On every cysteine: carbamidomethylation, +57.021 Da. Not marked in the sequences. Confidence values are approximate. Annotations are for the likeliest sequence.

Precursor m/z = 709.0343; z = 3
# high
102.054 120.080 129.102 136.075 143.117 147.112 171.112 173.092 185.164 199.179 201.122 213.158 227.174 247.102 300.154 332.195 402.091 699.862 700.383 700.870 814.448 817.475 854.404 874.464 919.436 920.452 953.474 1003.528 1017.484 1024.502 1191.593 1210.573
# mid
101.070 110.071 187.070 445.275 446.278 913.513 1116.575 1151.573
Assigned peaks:
147.11  y1
854.40  y7
953.47  y8
1024.50  y9
1210.57  y11
173.09  b2
129.10  y1-H2O
300.15  internal LGE
101.07  imm. Q
102.05  imm. E
136.08  imm. Y
Likeliest peptide: TAVSVVSSALGEAVGQMYVEK
How sure: 90%
Other possibilities: none
PTMs: none
Calculated mass: 2124.0773 Da
Mass error: +1.8 ppm
Intensity explained: 35%
Backbone bonds with an ion: 6 of 20
Order not fixed by the main ion series: T1-A2, V3-L10, G11-E12, G15-E20

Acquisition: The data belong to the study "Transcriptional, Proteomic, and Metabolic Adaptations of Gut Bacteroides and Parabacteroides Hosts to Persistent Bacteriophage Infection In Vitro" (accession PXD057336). Protease for the digest: trypsin. How were the spectra acquired? On Orbitrap Exploris 480, using HCD.